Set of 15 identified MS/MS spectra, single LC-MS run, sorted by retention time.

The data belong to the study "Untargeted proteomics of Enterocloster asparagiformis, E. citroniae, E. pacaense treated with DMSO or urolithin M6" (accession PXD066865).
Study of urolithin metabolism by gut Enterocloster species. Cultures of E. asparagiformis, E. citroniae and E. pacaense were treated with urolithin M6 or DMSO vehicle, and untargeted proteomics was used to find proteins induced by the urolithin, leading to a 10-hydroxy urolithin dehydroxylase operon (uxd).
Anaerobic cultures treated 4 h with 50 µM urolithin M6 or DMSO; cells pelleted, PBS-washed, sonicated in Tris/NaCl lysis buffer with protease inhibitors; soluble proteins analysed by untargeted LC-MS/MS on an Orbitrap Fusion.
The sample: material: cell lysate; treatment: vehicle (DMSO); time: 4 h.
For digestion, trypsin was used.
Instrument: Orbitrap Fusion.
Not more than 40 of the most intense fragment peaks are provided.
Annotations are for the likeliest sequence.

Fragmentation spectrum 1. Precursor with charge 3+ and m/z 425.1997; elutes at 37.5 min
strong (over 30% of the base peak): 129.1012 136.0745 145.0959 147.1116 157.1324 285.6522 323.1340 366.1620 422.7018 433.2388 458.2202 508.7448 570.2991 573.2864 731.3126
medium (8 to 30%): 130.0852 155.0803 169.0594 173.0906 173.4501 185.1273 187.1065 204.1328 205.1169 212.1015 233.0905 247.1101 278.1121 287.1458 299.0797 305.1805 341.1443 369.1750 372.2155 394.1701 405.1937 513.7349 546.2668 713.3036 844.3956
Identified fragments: {"y1": 147.11, "y2": 204.13, "y3": 305.18, "y5": 433.24, "y6": 570.30, "y6(2+)": 285.65, "y7": 731.31, "y7(2+)": 366.16, "y8": 844.40, "y8(2+)": 422.70, "y9(2+)": 458.22, "y10(2+)": 508.74, "y1-H2O": 129.10, "y1-NH3": 130.09, "y2-NH3": 187.11, "y7-H2O": 713.30, "b2-H2O": 169.06, "b4-H2O": 341.14, "internal-AT-CO": 145.10, "internal-AT-H2O": 155.08, "internal-AI-CO": 157.13, "internal-AT": 173.09, "internal-AI": 185.13, "internal-C[+58.0055]H": 299.08}
Peptide call: EGATAIC[+58.0055]HGATGK (90%)

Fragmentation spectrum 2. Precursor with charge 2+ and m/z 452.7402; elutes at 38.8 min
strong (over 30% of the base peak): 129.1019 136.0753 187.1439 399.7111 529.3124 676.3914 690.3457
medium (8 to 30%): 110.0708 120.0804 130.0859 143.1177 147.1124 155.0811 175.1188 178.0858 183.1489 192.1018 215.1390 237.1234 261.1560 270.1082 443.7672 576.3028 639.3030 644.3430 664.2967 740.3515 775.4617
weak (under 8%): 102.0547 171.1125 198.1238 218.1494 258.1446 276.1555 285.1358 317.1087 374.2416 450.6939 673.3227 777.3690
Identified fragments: {"y1": 147.11, "y2": 261.16, "y3": 374.24, "y5": 576.30, "y6": 690.35, "b2": 215.14, "y1-H2O": 129.10, "y1-NH3": 130.09, "y6-NH3": 673.32, "b7-H2O": 740.35, "a2": 187.14, "internal-NSD": 317.11}
Peptide call: TLNSDLNK (99%)
Protein match: PAS domain S-box protein (CLOSTASPAR_04945, C0D6P8)
Taxon: [Clostridium] asparagiforme

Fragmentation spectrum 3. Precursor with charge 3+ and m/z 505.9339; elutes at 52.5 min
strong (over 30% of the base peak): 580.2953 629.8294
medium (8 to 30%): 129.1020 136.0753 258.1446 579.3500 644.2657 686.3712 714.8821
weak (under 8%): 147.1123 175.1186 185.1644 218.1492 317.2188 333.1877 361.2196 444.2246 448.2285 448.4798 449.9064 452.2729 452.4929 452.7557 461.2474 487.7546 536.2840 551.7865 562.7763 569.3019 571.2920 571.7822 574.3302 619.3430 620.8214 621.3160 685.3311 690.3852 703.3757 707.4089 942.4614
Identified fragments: {"y1": 175.12, "y3": 333.19, "y4": 461.25, "y5": 574.33, "y6": 703.38, "y8(2+)": 487.75, "y9(2+)": 551.79, "y10(2+)": 580.30, "y11(2+)": 629.83, "y12(2+)": 686.37, "y13(2+)": 714.88, "b3": 258.14, "b9": 942.46, "y4-NH3": 444.22, "y10-H2O(2+)": 571.29, "y10-NH3(2+)": 571.78, "y11-H2O(2+)": 620.82, "y11-NH3(2+)": 621.32}
Peptide call: SGLVGQRDELQASR (99%)
Protein match: V-type ATPase 116kDa subunit family protein (WMQ36_08470, A0ABV1D3M8)
Taxon: Enterocloster hominis

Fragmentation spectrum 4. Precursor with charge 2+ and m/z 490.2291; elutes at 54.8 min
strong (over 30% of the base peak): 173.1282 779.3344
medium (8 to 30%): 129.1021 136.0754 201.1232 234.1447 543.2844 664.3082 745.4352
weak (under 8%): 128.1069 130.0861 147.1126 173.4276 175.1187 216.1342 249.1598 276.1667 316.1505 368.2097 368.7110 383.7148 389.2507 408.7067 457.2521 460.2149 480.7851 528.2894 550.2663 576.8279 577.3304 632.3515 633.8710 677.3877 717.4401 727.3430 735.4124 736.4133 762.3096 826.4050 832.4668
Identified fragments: {"y1": 175.12, "y2": 276.17, "y3": 389.25, "y4": 550.27, "y5": 664.31, "y6": 779.33, "b2": 201.12, "b3": 316.15, "y6-NH3": 762.31, "a2": 173.13}
Peptide call: SIDNC[+58.0055]ITR (90%)
Protein match: PTS system, N-acetylglucosamine-specific IIBC component (nagE, C0D227)
Taxon: [Clostridium] asparagiforme

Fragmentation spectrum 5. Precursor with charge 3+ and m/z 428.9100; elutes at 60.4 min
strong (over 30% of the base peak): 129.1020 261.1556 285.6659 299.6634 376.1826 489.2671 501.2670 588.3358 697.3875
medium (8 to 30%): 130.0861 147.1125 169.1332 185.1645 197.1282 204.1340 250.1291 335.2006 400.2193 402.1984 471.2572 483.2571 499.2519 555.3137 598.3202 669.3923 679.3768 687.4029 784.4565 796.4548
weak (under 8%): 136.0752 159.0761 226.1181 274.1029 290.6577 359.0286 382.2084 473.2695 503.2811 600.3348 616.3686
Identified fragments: {"y1": 147.11, "y2": 204.13, "y3": 261.16, "y4": 376.18, "y5": 489.27, "y6": 588.34, "y7": 687.40, "y8": 784.46, "b2": 159.08, "b3": 274.10, "b4": 402.20, "b5": 501.27, "b6": 598.32, "b6(2+)": 299.66, "b7": 697.39, "b8": 796.45, "y1-H2O": 129.10, "y1-NH3": 130.09, "y5-H2O": 471.26, "y6-H2O(2+)": 285.67, "y7-H2O": 669.39, "y7-H2O(2+)": 335.20, "y11-NH3(2+)": 555.31, "b5-H2O": 483.26, "b6-H2O(2+)": 290.66, "b7-H2O": 679.38, "a5": 473.27, "internal-VP-CO": 169.13, "internal-VP": 197.13, "internal-GDKV": 400.22}
Peptide call: TGDKVPVVLDGGK (99%)
Protein match: Phenylalanine--tRNA ligase beta subunit (pheT, C0D4Q7)
Taxon: [Clostridium] asparagiforme

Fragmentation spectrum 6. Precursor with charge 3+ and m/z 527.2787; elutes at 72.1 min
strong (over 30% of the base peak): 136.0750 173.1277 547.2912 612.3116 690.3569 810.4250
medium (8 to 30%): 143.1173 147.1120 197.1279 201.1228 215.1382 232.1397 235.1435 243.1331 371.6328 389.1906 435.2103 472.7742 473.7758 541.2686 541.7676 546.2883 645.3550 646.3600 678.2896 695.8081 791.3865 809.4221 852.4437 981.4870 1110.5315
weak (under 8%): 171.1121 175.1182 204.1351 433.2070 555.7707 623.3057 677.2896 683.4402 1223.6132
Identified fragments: {"y1": 147.11, "y7": 852.44, "y8": 981.49, "y9": 1110.53, "y9(2+)": 555.77, "y10": 1223.61, "y10(2+)": 612.31, "y12(2+)": 690.36, "b2": 201.12, "b10-H2O(2+)": 541.77, "b11-H2O(2+)": 623.31, "a2": 173.13, "internal-GI-CO": 143.12, "internal-GI": 171.11, "internal-IE-CO": 215.14, "internal-IE": 243.13, "Y immonium": 136.08}
Peptide call: TVGVIEEDKEYGIK (90%)

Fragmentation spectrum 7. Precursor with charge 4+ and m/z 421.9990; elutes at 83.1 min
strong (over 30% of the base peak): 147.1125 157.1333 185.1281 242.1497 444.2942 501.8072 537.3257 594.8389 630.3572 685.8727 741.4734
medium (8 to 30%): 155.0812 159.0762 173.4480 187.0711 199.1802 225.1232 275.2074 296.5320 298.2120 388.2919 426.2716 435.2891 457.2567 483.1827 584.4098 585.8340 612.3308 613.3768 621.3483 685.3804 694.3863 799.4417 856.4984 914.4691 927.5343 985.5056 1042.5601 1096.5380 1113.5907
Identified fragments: {"y1": 147.11, "y2": 275.21, "y3": 388.29, "y5": 584.41, "y7(2+)": 444.29, "y7(3+)": 296.53, "y8(2+)": 501.81, "y9(2+)": 537.33, "y10(2+)": 594.84, "y11(2+)": 630.36, "y12(2+)": 694.39, "b2": 185.13, "b3": 298.21, "b4": 426.27, "b6": 612.33, "y10-H2O(2+)": 585.83, "y11-H2O(2+)": 621.35, "y12-H2O(2+)": 685.38, "y12-NH3(2+)": 685.87, "a2": 157.13, "internal-AD-CO": 159.08, "internal-AD": 187.07, "internal-LQ": 242.15}
Peptide call: ALLQADADFRPVLKK (99%)
Protein match: Small ribosomal subunit protein uS9 (rpsI, A0ABV1DFG2)
Taxon: Enterocloster hominis

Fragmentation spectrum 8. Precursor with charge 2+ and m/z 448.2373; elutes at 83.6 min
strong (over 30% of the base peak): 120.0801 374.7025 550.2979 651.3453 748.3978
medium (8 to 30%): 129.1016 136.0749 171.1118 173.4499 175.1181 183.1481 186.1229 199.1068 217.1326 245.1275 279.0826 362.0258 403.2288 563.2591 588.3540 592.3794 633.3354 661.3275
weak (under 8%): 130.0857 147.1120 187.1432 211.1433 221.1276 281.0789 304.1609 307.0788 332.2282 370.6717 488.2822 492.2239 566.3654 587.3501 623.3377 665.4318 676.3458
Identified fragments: {"y1": 175.12, "y2": 304.16, "y3": 403.23, "y4": 550.30, "y5": 651.35, "y6": 748.40, "y6(2+)": 374.70, "b2": 245.13, "y5-H2O": 633.34, "a2": 217.13, "internal-PT-CO": 171.11, "internal-PT": 199.11, "F immonium": 120.08}
Peptide call: FPTFVER (99%)
Protein match: DegT/DnrJ/EryC1/StrS aminotransferase family protein (CLOSTASPAR_05571, C0D8H3)
Taxon: [Clostridium] asparagiforme

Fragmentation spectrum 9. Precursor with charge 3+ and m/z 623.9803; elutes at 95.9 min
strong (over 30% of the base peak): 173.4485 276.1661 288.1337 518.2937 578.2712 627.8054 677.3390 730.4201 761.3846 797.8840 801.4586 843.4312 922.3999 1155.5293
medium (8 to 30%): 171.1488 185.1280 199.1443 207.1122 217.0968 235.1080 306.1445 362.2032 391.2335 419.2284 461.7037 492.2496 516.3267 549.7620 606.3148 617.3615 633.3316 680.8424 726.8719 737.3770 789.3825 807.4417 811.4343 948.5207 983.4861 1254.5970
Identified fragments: {"y2": 276.17, "y5": 633.33, "y7": 761.38, "y8": 922.40, "y8(2+)": 461.70, "b4": 516.33, "b6": 730.42, "b7": 801.46, "b8": 948.52, "b14(2+)": 797.88}
Peptide call: RLFVVDAFC[+58.0055]GANKDTR (90%)

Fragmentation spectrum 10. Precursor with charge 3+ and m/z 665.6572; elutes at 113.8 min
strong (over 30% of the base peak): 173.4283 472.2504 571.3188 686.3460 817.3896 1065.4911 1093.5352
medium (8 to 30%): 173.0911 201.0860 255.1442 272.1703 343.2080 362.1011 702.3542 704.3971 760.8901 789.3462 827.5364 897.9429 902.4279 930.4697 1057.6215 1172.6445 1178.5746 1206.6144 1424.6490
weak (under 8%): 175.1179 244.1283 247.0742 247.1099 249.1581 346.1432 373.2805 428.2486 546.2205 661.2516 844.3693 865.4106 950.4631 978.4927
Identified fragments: {"y1": 175.12, "y2": 272.17, "y3": 343.21, "y4": 472.25, "y5": 571.32, "y6": 686.35, "y7": 817.39, "y8": 930.47, "y9": 1093.54, "y10": 1206.61, "y13(2+)": 760.89, "y15(2+)": 897.94, "b2": 201.09, "b3": 362.10, "b5": 546.22, "b6": 661.25, "b7": 789.35, "b8": 902.43, "b9": 1065.49, "b10": 1178.57, "b12": 1424.65, "y2-NH3": 255.14, "a2": 173.09, "internal-DK": 244.13, "internal-MD": 247.07, "internal-C[+58.0055]LA": 346.14, "internal-LADK": 428.25}
Peptide call: AEC[+58.0055]LADKIYLMDVEAPR (90%)

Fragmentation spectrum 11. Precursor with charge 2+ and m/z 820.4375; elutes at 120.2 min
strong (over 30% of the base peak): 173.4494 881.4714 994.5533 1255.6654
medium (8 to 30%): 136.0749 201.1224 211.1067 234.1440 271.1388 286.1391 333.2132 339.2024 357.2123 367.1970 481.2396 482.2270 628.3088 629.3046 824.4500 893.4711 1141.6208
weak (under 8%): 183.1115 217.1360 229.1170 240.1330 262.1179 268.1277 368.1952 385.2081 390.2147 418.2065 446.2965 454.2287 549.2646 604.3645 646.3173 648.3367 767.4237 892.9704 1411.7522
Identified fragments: {"y2": 234.14, "y3": 333.21, "y4": 446.30, "y6": 604.36, "y7": 767.42, "y8": 824.45, "y9": 881.47, "y10": 994.55, "y11": 1141.62, "y12": 1255.67, "y14": 1411.75, "b2": 229.12, "b3": 286.14, "b4": 385.21, "b6": 646.32, "b2-H2O": 211.11, "b3-H2O": 268.13, "b4-H2O": 367.20, "b5-H2O": 481.24, "b5-NH3": 482.23, "b6-H2O": 628.31, "a2": 201.12, "a4": 357.21, "internal-NF": 262.12, "internal-GVN": 271.14, "internal-GVNF": 418.21, "Y immonium": 136.07}
Peptide call: EVGVNFIGGYSALVSK (99%)

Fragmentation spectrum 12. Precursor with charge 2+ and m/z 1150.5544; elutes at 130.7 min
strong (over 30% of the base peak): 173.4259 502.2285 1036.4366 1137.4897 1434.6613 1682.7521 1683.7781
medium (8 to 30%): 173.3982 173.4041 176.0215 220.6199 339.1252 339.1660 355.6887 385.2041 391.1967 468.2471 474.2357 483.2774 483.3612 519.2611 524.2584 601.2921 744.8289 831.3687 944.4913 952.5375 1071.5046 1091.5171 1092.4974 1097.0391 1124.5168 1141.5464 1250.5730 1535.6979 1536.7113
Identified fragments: {"y3": 524.26, "y8": 1036.44, "y9": 1137.49, "y10": 1250.57, "y12": 1434.66, "y13": 1535.70, "y14": 1682.75, "b5": 519.26, "b4-NH3": 339.17, "b5-NH3": 502.23, "b6-NH3": 601.29, "p-H2O(2+)": 1141.55, "internal-GGLY": 391.20, "y13 isotope": 1536.71}
Peptide call: QGGLYVFTPSITPENGDWYR (90%)
Protein match: Glucose-1-phosphate adenylyltransferase, GlgD subunit (glgD, C0CUS3)
Taxon: [Clostridium] asparagiforme

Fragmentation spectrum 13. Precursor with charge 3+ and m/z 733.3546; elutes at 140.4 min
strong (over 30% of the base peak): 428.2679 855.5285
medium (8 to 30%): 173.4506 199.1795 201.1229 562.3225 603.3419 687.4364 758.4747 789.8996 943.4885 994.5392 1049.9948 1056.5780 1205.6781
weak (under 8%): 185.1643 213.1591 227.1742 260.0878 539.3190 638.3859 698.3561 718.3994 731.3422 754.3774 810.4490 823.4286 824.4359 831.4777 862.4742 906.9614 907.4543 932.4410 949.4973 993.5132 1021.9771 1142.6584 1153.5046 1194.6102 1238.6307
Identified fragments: {"y10": 1153.50, "y14(2+)": 754.38, "y15(2+)": 789.90, "y17(2+)": 906.96, "y21(2+)": 1049.99, "b11": 932.44}
Peptide call: VGGGDSFAAGLIC[+58.0055]GLLDGKDM[+15.9949]K (90%)
Protein match: Kinase, PfkB family (CLOSTASPAR_05639, C0D8P0)
Taxon: [Clostridium] asparagiforme
Probably co-isolated: VLMGIQSVDISSLPAGSILVAK (3+, m/z 733.42): b2 213.16, y7 687.44, y8 758.47, y9 855.53, b9 943.49, b10 1056.58

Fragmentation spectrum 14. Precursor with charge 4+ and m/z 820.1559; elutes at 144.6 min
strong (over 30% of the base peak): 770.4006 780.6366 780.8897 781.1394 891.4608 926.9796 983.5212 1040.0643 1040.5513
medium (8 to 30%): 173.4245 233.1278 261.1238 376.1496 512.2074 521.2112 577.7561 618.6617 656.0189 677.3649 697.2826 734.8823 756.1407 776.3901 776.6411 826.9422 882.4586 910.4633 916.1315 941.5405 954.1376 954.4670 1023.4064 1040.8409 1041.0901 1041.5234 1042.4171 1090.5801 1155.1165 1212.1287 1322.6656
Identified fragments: {"y8": 941.54, "y11(2+)": 677.36, "y12(2+)": 734.88, "y13(2+)": 770.40, "y14(2+)": 826.94, "y15(2+)": 891.46, "y16(2+)": 926.98, "y17(2+)": 983.52, "y17(3+)": 656.02, "y18(2+)": 1040.06, "y19(2+)": 1090.58, "y21(2+)": 1212.13, "y27(4+)": 780.64, "y15-H2O(2+)": 882.46, "internal-PY-CO": 233.13, "internal-PY": 261.12, "internal-PYD": 376.15, "internal-PYDTGY": 697.28, "y27(4+) isotope": 780.89, "y27(4+) 2nd isotope": 781.14}
Peptide call: GTPYDTGYDQTLLAEIADHFQPIRDEALK (90%)
Protein match: Oxaloacetate decarboxylase subunit alpha (WMQ36_28305, A0ABV1DER8)
Taxon: Enterocloster hominis

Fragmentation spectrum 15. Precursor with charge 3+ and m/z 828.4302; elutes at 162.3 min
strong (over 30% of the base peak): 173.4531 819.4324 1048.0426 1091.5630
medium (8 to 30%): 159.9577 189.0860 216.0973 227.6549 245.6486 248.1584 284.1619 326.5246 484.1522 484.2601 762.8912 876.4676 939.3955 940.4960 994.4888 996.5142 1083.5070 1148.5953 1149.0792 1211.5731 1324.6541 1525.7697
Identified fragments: {"y2": 248.16, "y10": 1211.57, "y11": 1324.65, "y13(2+)": 762.89, "y14(2+)": 819.43, "y16(2+)": 940.50, "y18(2+)": 1048.04, "y19(2+)": 1091.56, "b2": 189.09, "b3-H2O": 284.16, "internal-SQ": 216.10}
Peptide call: STISSQEIISIIKSEIEDFDTK (90%)
Protein match: ATP synthase subunit alpha (atpA, A0ABV1DG61)
Taxon: Enterocloster hominis